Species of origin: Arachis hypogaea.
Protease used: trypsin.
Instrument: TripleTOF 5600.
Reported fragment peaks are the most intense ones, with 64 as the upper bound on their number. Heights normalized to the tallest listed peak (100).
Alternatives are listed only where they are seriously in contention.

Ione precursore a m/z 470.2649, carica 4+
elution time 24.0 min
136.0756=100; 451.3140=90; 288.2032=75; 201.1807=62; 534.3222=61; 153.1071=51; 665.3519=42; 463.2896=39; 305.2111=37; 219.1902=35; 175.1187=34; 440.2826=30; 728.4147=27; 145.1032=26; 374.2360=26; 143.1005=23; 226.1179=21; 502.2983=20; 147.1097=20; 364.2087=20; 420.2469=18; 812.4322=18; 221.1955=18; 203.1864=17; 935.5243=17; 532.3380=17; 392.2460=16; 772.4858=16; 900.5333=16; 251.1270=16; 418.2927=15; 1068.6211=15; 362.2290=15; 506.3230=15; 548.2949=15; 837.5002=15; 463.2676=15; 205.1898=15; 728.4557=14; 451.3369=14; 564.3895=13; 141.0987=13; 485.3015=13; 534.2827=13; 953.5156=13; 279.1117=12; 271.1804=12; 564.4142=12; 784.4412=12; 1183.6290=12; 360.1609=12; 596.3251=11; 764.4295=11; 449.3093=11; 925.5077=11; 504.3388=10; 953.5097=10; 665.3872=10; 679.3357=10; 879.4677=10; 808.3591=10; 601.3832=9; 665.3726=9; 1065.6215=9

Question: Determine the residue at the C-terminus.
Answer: K, that is, lysine.

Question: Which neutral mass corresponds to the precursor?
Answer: It comes to 1877.030 Da, via (m/z − 1.00728) × 4.

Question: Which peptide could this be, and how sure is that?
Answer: (itraq8)-SAAMFIPQGGYK(itraq8) [99%]

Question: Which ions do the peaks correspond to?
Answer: 136.0756 [immonium Y] | 305.2111 [cleaved tag] | 392.2460 [b1] | 451.3140 [y1] | 463.2896 [b2] | 506.3230 [a3] | 534.3222 [b3] | 665.3519 [b4] | 728.4147 [y4] | 812.4322 [b5] | 925.5077 [b6]

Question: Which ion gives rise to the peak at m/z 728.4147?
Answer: Identity of m/z 728.4147: y4 - the last 4 residues (GGYK), charge 1+.

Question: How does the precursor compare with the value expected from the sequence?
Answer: With a calculated m/z of 470.2655, the error comes to -1.4 ppm.

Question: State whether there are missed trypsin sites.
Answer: Count: 0.

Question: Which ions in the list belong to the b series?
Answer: b1, b2, b3, b4, b5 and b6.